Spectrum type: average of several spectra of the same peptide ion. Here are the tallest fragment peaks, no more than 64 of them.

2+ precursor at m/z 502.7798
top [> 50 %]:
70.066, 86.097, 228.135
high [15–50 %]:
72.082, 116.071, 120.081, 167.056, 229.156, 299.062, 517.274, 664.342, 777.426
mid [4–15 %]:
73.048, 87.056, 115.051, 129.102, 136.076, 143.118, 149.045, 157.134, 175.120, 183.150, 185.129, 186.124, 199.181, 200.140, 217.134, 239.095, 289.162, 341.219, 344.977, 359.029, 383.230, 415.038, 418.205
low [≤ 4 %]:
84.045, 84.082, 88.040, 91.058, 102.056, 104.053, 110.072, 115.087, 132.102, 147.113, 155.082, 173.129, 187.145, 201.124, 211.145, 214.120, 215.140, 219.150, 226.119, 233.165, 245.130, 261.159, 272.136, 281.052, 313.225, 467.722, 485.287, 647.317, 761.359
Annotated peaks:
- immonium V, 72.082
- immonium E-H2O, 84.045
- immonium L/I, 86.097
- a1, 87.056
- immonium E, 102.056
- b1, 115.051
- immonium F, 120.081
- y1, 175.120
- a2, 200.140
- b2, 228.135
- internal LF-CO, 233.165
- internal LF, 261.159
- y2-NH3, 272.136
- y2, 289.162
- a3, 313.225
- b3, 341.219
- y3, 418.205
- y4, 517.274
- y5-NH3, 647.317
- y5, 664.342
- y6, 777.426
Best hit: [Carbamyl]-ALLFVENR
Certainty: 99%
Mods: carbamylation on the N-terminus | Molecular formula: C45H73N13O13 | Cleavages seen: 7 of 7 | Protein: ATP-dependent RNA helicase DeaD (deaD, P0A9P6) | Protein's organism: Escherichia coli

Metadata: The specimen is from Escherichia coli. Fragmentation type: HCD.